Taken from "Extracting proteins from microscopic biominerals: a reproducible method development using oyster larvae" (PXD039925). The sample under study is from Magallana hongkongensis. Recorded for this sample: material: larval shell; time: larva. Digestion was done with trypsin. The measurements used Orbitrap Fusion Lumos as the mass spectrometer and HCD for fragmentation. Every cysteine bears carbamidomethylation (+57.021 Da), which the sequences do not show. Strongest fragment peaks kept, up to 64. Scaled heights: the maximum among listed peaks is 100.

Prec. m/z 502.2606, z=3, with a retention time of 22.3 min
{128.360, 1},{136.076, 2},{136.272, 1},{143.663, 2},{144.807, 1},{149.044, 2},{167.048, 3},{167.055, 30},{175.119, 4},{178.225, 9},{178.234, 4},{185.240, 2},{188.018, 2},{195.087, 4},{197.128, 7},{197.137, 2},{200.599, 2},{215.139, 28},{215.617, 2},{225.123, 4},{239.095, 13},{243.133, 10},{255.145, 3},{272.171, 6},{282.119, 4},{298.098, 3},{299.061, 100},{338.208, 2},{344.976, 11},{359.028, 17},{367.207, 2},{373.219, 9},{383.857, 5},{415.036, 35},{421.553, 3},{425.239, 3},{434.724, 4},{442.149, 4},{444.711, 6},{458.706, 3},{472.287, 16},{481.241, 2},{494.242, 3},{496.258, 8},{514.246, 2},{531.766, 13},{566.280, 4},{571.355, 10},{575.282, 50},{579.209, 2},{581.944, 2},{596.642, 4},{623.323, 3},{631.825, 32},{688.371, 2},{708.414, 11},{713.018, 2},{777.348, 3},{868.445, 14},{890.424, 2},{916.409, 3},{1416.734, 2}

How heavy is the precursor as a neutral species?
It is 1503.760 Da, since (m/z − 1.00728) × 3 gives that value.

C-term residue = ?
Residue: arginine (R).

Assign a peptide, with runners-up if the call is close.
ELISGHCHVVTPR
Confidence in the match: 99%
Lower-ranked matches: none

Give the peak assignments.
- y1, 175.119
- y2, 272.171
- y3, 373.219
- y4, 472.287
- y5, 571.355
- y6, 708.414
- y7, 868.445
- y7²⁺, 434.724
- y9²⁺, 531.766
- y10²⁺, 575.282
- y10³⁺, 383.857
- y11²⁺, 631.825
- y11³⁺, 421.553
- y12²⁺, 688.371
- b2, 243.133
- y2-NH3, 255.145
- y10-H2O²⁺, 566.280
- b2-H2O, 225.123
- b3-H2O, 338.208
- b4-H2O, 425.239
- b8-H2O, 916.409
- b8-H2O²⁺, 458.706
- a2, 215.139
- precursor-H2O³⁺, 496.258
- int GH, 195.087
- int SGH, 282.119
- int HC, 298.098
- int SGHC, 442.149